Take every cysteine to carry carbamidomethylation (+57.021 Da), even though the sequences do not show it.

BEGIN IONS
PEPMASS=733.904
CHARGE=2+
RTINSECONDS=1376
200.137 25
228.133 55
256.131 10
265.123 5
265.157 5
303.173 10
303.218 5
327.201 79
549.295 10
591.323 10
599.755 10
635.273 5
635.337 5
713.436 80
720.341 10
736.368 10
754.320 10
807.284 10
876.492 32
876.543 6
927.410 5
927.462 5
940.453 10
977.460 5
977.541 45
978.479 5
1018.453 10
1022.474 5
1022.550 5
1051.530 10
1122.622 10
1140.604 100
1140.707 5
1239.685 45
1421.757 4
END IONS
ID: NIVYTYPTLVQR
ID confidence: 0.99
Alternatives: nothing close
Modifications: none; Molecular formula: C68H107N17O19; Calculated monoisotopic mass: 1465.7929 Da; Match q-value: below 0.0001; Measured neutral mass: 1465.793 Da
Peak identities: y2 303.173, y6 713.436, y7 876.492, y8 977.541, y9 1140.604, y10 1239.685, b2 228.133, b3 327.201, b5 591.323, b6-H2O 736.368, a2 200.137

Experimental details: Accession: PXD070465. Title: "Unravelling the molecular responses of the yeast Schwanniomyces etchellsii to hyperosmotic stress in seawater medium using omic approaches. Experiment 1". The sample: organism: Schwanniomyces etchellsii; strain: CECT 11406; material: yeast cells. Digestion: trypsin. Recorded on TripleTOF 6600+.